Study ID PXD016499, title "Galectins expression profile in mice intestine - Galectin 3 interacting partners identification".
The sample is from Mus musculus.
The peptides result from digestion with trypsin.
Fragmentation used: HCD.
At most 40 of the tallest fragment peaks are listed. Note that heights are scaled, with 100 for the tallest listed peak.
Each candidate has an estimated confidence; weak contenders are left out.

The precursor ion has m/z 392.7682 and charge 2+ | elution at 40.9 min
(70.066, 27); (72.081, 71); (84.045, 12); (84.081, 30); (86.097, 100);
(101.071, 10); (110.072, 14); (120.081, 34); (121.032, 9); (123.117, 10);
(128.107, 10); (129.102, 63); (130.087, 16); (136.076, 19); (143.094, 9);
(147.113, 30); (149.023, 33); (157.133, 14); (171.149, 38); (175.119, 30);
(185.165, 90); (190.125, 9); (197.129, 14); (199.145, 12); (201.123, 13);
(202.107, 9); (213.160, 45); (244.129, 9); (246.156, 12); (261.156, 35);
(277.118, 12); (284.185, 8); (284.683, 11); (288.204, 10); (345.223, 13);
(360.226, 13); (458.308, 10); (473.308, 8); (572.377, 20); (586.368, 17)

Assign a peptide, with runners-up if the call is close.
VIVLVNK, probability 95%

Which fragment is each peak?
72.081 immonium V, 84.081 immonium K-NH3, 86.097 immonium L/I, 129.102 y1-H2O, 130.087 y1-NH3, 147.113 y1, 185.165 a2, 213.160 b2, 244.129 y2-NH3, 261.156 y2, 360.226 y3, 473.308 y4, 572.377 y5